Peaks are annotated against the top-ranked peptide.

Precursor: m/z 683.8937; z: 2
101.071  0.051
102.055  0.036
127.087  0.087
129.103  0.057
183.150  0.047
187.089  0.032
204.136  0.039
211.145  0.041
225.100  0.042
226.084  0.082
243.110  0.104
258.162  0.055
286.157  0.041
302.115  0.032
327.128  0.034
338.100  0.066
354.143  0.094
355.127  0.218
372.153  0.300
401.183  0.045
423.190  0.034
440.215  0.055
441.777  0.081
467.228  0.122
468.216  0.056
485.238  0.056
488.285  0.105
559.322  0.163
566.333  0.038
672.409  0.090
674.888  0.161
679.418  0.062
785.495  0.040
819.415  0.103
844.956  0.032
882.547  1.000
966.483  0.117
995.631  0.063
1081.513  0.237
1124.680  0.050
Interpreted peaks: y2+ 204.136, y6+ 488.285, y7+ 559.322, y8+ 672.409, y9+ 785.495, y10+ 882.547, y10++ 441.777, y11+ 995.631, y12+ 1124.680, b2+ 243.110, b3+ 372.153, b4+ 485.238, y1-H2O+ 129.103, b2-H2O+ 225.100, b2-NH3+ 226.084, b3-H2O+ 354.143, b3-NH3+ 355.127, b4-H2O+ 467.228, b4-NH3+ 468.216, a1+ 101.071, precursor-H2O++ 674.888, int IP-CO 183.150, int IP 211.145, immonium E 102.055
Rank 1: QNEIPLIAGGGIGK
Assignment confidence: 99%
Modified residues: none
Formula: C60H103N17O19
Calculated mass: 1365.7616 Da
Matched intensity: 74%
Bonds covered: 8 of 13
Measured neutral mass: 1365.773 Da
Residues whose order the peaks leave open: Q1-N2, G9-I12, G13-K14
Probably mixed in: VWDFGYQQAPR [z=2] - b2+ 286.157, b3+ 401.183, y7+ 819.415, y8+ 966.483, y9+ 1081.513

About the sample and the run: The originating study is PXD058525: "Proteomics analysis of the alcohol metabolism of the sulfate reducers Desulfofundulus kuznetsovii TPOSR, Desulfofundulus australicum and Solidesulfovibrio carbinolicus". Protease for the digest: trypsin. Note that the data were acquired on Orbitrap Exploris 480 with HCD fragmentation.